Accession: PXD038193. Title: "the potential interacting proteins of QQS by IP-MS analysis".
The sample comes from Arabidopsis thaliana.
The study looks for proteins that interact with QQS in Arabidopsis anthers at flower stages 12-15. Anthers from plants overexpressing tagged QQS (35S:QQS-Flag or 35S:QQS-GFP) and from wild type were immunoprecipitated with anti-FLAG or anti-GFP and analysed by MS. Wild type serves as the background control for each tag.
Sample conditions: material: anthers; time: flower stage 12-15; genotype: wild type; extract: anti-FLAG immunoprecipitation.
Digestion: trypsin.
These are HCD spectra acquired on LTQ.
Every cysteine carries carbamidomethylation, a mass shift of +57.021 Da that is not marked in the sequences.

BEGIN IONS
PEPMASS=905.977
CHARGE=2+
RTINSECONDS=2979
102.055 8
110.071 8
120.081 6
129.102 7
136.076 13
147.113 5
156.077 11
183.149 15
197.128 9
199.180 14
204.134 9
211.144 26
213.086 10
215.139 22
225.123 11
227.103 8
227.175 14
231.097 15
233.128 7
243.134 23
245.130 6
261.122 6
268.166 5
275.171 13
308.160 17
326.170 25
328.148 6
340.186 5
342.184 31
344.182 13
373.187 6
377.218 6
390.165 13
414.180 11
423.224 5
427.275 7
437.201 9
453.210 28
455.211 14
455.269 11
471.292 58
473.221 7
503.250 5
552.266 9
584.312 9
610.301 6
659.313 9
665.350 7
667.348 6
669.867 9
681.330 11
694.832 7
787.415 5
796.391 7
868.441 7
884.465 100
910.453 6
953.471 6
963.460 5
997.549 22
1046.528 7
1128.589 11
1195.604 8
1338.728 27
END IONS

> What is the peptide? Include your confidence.
ELTEPLMLPGCVPVAGK
Assignment confidence: confident

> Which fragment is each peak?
{"y1": 147.113, "y2": 204.134, "y3": 275.171, "y5": 471.292, "y8": 787.415, "y9": 884.465, "y10": 997.549, "y11": 1128.589, "y13": 1338.728, "y13(2+)": 669.867, "b2": 243.134, "b3": 344.182, "b4": 473.221, "y1-H2O": 129.102, "b2-H2O": 225.123, "b3-H2O": 326.170, "b4-H2O": 455.211, "b5-H2O": 552.266, "b6-H2O": 665.350, "b7-H2O": 796.391, "a1": 102.055, "a2": 215.139, "int(PL-CO)": 183.149, "int(VP)": 197.128, "int(PL)": 211.144, "int(TE-H2O)": 213.086, "int(EP)": 227.103, "int(TE)": 231.097, "int(LM)": 245.130, "int(LPG)": 268.166, "int(TEP)": 328.148, "int(EPL)": 340.186, "int(PLM)": 342.184, "int(PGCV)": 414.180, "int(PLML)": 455.269, "int(PGCVPV)": 610.301}

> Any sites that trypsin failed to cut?
None.

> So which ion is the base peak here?
The ion observed at m/z 884.465 is y9. It represents the last 9 residues (PGCVPVAGK), charge 1+.

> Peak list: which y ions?
y1, y2, y3, y5, y8, y9, y10, y11 and y13.

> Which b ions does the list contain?
b2, b3 and b4.